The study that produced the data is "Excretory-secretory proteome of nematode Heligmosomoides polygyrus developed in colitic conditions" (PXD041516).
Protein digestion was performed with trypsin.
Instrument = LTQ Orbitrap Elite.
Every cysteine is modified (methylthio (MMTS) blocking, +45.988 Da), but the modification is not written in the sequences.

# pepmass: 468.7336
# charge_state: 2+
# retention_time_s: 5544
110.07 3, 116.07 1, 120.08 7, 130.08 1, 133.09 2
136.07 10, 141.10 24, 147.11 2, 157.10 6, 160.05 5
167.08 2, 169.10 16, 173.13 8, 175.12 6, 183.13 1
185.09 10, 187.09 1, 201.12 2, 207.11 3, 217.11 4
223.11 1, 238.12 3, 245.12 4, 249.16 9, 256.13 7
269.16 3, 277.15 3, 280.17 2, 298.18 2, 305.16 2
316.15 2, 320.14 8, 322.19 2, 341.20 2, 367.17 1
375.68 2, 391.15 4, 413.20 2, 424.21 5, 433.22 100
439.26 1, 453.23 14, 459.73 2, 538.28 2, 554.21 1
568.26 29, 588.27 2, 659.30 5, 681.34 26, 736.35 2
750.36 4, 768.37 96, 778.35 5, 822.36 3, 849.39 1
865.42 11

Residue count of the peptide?
8 residues.

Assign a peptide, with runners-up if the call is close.
#1 APSLDMFR (prob. 0.99)

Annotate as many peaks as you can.
453.23 = y3; 568.26 = y4; 681.34 = y5; 768.37 = y6; 865.42 = y7; 433.22 = y7++; 169.10 = b2; 256.13 = b3; 305.16 = y2-NH3; 750.36 = y6-H2O; 375.68 = y6-H2O++; 424.21 = y7-H2O++; 238.12 = b3-H2O; 141.10 = a2; 459.73 = parent-H2O++; 167.08 = internal PS-H2O; 173.13 = internal SL-CO; 185.09 = internal PS; 201.12 = internal SL; 280.17 = internal PSL-H2O; 298.18 = internal PSL; 316.15 = internal SLD; 413.20 = internal PSLD; 120.08 = F immonium